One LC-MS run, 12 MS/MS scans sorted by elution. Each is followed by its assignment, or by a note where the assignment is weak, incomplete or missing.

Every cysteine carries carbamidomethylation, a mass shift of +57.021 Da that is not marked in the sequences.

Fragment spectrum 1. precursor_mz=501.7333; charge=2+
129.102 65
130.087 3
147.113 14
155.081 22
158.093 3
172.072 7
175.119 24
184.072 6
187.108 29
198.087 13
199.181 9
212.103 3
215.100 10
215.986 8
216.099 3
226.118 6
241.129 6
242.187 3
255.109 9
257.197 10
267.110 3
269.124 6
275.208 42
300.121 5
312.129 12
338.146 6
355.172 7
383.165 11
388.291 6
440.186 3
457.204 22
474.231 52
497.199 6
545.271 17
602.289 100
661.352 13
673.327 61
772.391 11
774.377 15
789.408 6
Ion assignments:
- y1 +R, 175.12
- y4 +P(+15.99)GE, 474.23
- y5 +A, 545.27
- y6 +G, 602.29
- y7 +A, 673.33
- y8 +T, 774.38
- b3 +GGG, 172.07
- y1-NH3, 158.09
- y4-NH3, 457.20
- b5-H2O, 312.13
- b6-H2O, 383.17
- b7-H2O, 440.19
- int. GGT-H2O, 198.09
- int. GGT, 216.10
- int. P(+15.99)GE, 300.12
Leading candidate: GGGGTAGAP(+15.99)GER (70%)
Observed mass: 1001.452 Da

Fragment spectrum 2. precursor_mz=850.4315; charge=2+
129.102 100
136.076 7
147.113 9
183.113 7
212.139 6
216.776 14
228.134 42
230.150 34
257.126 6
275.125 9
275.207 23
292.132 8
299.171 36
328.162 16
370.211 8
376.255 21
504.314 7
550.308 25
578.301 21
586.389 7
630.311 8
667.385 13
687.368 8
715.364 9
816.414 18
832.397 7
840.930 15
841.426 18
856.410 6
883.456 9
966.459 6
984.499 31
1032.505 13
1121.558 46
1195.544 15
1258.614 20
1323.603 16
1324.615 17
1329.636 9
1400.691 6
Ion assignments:
- y1 +K, 147.11
- y2 +K, 275.21
- y3 +T, 376.26
- y4 +Q, 504.31
- y5 +Y, 667.39
- y7 +SE, 883.46
- y8 +T, 984.50
- y9 +H, 1121.56
- y10 +H, 1258.61
- y11 +A, 1329.64
- y12 +A, 1400.69
- b2 +LN, 228.13
- b3 +A, 299.17
- b4 +A, 370.21
- b6 +AH, 578.30
- b7 +H, 715.36
- b8 +T, 816.41
- b11 +SEY, 1195.54
- b12 +Q, 1323.60
- y1-H2O, 129.10
- a6, 550.31
- a7, 687.37
- precursor-H2O 2+, 840.93
- precursor-NH3 2+, 841.43
- int. TK-H2O, 212.14
- int. TK, 230.15
- int. NAA, 257.13
- int. HH, 275.13
- int. YQ, 292.13
- int. NAAA, 328.16
- imm Y, 136.08
- b12 iso1, 1324.62
Leading candidate: LNAAAHHTSEYQTKK at M+1 (99%)
Elemental formula: C73H115N23O24 | Observed mass: 1698.848 Da (M+1 peak)

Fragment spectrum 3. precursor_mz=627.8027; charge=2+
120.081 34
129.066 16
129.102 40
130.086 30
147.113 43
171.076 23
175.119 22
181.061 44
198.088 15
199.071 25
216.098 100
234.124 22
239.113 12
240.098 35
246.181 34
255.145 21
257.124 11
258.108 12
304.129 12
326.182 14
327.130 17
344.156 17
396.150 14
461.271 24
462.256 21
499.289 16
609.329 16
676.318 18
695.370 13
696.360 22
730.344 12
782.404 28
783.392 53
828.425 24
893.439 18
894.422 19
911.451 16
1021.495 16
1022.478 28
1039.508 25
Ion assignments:
- y1 +K, 147.11
- y2 +V, 246.18
- y4 +SQ(+0.98), 462.26
- y5 +F, 609.33
- y6 +S, 696.36
- y7 +S, 783.39
- y8 +Q, 911.45
- y9 +Q, 1039.51
- b2 +SQ, 216.10
- b3 +Q, 344.16
- y1-H2O, 129.10
- y1-NH3, 130.09
- y8-H2O, 893.44
- y8-NH3, 894.42
- y9-H2O, 1021.50
- y9-NH3, 1022.48
- b2-H2O, 198.09
- b2-NH3, 199.07
- b3-NH3, 327.13
- int. QQ, 257.12
- imm F, 120.08
Leading candidate: SQQQSSFSQ(+0.98)VK (95%)
Elemental formula: C52H83N15O21 | Mass error: +1.6 ppm | Observed mass: 1253.591 Da

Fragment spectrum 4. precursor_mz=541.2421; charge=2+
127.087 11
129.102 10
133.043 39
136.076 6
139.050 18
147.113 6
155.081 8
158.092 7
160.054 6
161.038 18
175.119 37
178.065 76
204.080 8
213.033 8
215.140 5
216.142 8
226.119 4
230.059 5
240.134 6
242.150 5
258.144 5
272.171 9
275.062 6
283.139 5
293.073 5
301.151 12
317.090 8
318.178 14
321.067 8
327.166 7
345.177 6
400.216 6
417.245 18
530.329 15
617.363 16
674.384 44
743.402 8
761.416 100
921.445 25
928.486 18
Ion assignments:
- y1 +R, 175.12
- y2 +E(+14.02), 318.18
- y3 +V, 417.25
- y4 +L, 530.33
- y5 +S, 617.36
- y6 +G, 674.38
- y7 +S, 761.42
- y8 +C, 921.45
- b2 +CC, 321.07
- y1-NH3, 158.09
- y2-NH3, 301.15
- y3-NH3, 400.22
- y7-H2O, 743.40
- a1, 133.04
- a2, 293.07
- int. GSL-H2O, 240.13
- int. GSL, 258.14
- int. SGSL, 345.18
Leading candidate: CCSGSLVE(+14.02)R (90%)
Elemental formula: C41H72N14O16S2 | Mass error: +0.4 ppm | Observed mass: 1080.470 Da

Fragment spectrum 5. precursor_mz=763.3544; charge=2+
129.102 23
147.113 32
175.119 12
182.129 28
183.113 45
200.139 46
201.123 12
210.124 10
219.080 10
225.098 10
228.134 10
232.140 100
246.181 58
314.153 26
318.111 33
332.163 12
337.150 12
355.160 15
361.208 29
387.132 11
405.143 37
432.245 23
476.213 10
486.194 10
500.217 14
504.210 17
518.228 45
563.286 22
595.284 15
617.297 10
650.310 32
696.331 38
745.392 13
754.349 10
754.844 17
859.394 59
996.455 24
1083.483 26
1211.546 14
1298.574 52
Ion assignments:
- y1 +R, 175.12
- y2 +G, 232.14
- y5 +TFD, 595.28
- y6 +T, 696.33
- y7 +Y, 859.39
- y8 +H, 996.46
- y9 +S, 1083.48
- y11 +GA, 1211.55
- y12 +S, 1298.57
- b2 +QV, 228.13
- b2-H2O, 210.12
- b4-NH3, 355.16
- a2, 200.14
- precursor-H2O 2+, 754.35
- precursor-NH3 2+, 754.84
- int. SH, 225.10
Leading candidate: QVSGASHYTTFDGR (99%)
Elemental formula: C65H96N20O23 | Mass error: -1.0 ppm | Observed mass: 1524.694 Da | Termini: one end was not made by the enzyme

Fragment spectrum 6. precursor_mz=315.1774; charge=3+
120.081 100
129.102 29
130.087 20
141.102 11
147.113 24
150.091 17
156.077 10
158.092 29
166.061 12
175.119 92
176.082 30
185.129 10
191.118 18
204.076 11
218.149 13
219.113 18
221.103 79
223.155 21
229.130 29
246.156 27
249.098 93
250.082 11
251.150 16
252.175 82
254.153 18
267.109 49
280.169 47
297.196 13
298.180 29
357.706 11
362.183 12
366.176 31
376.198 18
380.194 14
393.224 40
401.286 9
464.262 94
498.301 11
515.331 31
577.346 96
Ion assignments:
- y1 +R, 175.12
- y2 +A, 246.16
- y3 +F, 393.22
- y4 +A, 464.26
- y5 +L, 577.35
- y6 2+ +H, 357.71
- b3 +VEH, 366.18
- y1-NH3, 158.09
- y2-NH3, 229.13
- y3-NH3, 376.20
- int. LA, 185.13
- int. AF-CO, 191.12
- int. AF, 219.11
- int. HL-CO, 223.16
- int. EH-H2O, 249.10
- int. HL, 251.15
- int. EH, 267.11
- int. EHL-H2O, 362.18
- int. EHL, 380.19
- imm F, 120.08
Leading candidate: VEHLAFAR at M+1 (99%)
Elemental formula: C43H67N13O11 | Observed mass: 942.510 Da (M+1 peak)

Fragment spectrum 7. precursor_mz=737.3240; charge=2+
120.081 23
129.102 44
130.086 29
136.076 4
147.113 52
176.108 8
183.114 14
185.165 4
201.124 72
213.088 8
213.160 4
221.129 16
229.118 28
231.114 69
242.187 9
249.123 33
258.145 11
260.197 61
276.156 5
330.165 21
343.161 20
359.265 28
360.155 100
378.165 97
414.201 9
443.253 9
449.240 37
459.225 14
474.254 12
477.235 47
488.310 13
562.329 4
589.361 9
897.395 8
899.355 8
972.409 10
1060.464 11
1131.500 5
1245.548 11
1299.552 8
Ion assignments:
- y1 +K, 147.11
- y2 +E, 276.16
- y4 +PT, 474.25
- y8, 897.40
- y9 +Y, 1060.46
- y10 +A, 1131.50
- y11 +N, 1245.55
- b2 +DI, 229.12
- b3 +N, 343.16
- b4 +A, 414.20
- b8, 899.36
- y1-H2O, 129.10
- y1-NH3, 130.09
- y2-H2O, 258.15
- a2, 201.12
- imm Y, 136.08
Leading candidate: DINAYNGETPTEK with a sodium ion in place of a proton (+21.982 Da); the site is not settled (90%)
Observed mass: 1472.633 Da

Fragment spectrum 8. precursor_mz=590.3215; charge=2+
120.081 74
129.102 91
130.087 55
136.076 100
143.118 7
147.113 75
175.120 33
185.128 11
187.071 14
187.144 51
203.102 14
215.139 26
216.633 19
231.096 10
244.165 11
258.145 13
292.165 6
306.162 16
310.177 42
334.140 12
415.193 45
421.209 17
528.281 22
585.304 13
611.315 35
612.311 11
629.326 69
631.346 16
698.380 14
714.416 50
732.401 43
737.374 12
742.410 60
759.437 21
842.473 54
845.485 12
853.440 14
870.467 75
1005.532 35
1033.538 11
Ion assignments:
- y1 +K, 147.11
- y2 +Y, 310.18
- b3 +RE(+14.02)D, 415.19
- b4 +I, 528.28
- b5 +T, 629.33
- b6 +L, 742.41
- b7 +Q, 870.47
- b8 +Y, 1033.54
- y1-H2O, 129.10
- y1-NH3, 130.09
- y2-H2O, 292.17
- y3-NH3, 421.21
- y8-H2O, 1005.53
- b5-H2O, 611.32
- b5-H2O 2+, 306.16
- b7-NH3, 853.44
- a6, 714.42
- a7, 842.47
- int. IT-CO, 187.14
- int. IT, 215.14
- imm Y, 136.08
Leading candidate: RE(+14.02)DITLQYK (65%) or RED(+14.02)ITLQYK (15%) or R(+14.02)EDITLQYK (10%)
Too few site-determining ions to place the modification firmly.
Observed mass: 1178.628 Da

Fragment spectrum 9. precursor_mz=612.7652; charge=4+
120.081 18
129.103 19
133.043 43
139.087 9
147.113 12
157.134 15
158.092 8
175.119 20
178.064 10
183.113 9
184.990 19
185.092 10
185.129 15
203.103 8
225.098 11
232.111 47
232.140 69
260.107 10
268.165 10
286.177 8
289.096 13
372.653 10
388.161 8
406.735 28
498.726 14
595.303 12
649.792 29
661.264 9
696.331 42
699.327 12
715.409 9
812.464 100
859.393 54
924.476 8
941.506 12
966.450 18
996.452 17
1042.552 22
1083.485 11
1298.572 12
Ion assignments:
- y1 +R, 175.12
- y2 +G, 232.14
- y6, 696.33
- y7 +Y, 859.39
- y8 +H, 996.45
- y8 2+, 498.73
- y9 +S, 1083.49
- y12 +SGA, 1298.57
- y12 2+, 649.79
- y13 2+ +V, 699.33
- b2 +CV, 260.11
- b7, 661.26
- y1-NH3, 158.09
- a1, 133.04
- a2, 232.11
- int. TT-H2O, 185.09
- int. TT, 203.10
- int. SH, 225.10
- int. CQ, 289.10
- int. SHY, 388.16
- imm F, 120.08
Leading candidate: CVGEGSATCQVSGASHYTTFDGR at M+1 (90%)
Elemental formula: C99H151N31O38S2 | Observed mass: 2447.032 Da (M+1 peak)

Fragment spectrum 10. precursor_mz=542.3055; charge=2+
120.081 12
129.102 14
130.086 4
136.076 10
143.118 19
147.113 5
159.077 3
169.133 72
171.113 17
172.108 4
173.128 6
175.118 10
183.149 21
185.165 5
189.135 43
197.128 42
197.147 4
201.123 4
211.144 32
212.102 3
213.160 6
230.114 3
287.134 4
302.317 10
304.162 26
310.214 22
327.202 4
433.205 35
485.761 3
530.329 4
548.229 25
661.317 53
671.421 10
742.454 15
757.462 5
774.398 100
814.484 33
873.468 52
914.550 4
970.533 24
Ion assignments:
- y1 +R(+14.02), 189.14
- y2 +D, 304.16
- y3 +E, 433.21
- y4 +D, 548.23
- y5 +L, 661.32
- y6 +L, 774.40
- y7 +V, 873.47
- y8 +P, 970.53
- y8 2+, 485.76
- b2 +LP, 211.14
- b3 +V, 310.21
- y1-NH3, 172.11
- y2-NH3, 287.13
- a2, 183.15
- int. PV-CO, 169.13
- int. VL-CO, 185.17
- int. PV, 197.13
- int. VL, 213.16
Leading candidate: LPVLLDEDR(+14.02) (65%) or LPVLLDED(+14.02)R (25%)
Too few site-determining ions to place the modification firmly.
Observed mass: 1082.596 Da

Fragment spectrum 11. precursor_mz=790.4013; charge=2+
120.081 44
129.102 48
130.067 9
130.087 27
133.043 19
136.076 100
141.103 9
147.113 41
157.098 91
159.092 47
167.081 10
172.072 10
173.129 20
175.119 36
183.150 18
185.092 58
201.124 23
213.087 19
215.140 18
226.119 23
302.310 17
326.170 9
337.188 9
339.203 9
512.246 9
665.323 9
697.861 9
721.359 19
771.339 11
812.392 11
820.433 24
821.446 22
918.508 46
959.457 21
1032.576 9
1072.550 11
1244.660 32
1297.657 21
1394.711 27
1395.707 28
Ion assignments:
- y1 +K, 147.11
- y6, 665.32
- y7 +F, 812.39
- y8 +F, 959.46
- y9 +L, 1072.55
- y11 +PQ, 1297.66
- y12 +P, 1394.71
- y12 2+, 697.86
- b2 +SP, 185.09
- y1-H2O, 129.10
- y1-NH3, 130.09
- b2-H2O, 167.08
- a2, 157.10
- int. PQ, 226.12
- int. PQL, 339.20
- imm F, 120.08
- imm W, 159.09
- y12 iso1, 1395.71
Leading candidate: SPPPQLFFSGTSWK at M+1 (99%)
Elemental formula: C76H107N17O20 | Observed mass: 1578.788 Da (M+1 peak)

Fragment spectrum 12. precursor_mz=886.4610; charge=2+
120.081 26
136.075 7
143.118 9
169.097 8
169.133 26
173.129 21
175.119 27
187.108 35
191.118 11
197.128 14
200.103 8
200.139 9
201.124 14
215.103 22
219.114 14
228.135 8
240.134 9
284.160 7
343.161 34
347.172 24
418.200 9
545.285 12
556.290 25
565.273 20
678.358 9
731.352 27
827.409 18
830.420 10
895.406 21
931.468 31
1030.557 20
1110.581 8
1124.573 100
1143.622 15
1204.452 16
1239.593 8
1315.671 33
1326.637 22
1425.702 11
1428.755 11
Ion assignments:
- y1 +R, 175.12
- y12, 1315.67
- y13 +L, 1428.76
- b2 +VQ, 228.14
- b3 +D, 343.16
- b11, 1110.58
- a2, 200.14
Leading candidate: VQDLEAAQALAQSDRR at M+1 (75%)
Observed mass: 1770.907 Da (M+1 peak)

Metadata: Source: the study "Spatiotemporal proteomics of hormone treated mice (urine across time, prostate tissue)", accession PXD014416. Species sampled: Mus musculus. Recorded for this sample: material: prostate; treatment: untreated; time: 8 weeks. Digest: trypsin. Note that the data were acquired on Q Exactive with HCD fragmentation.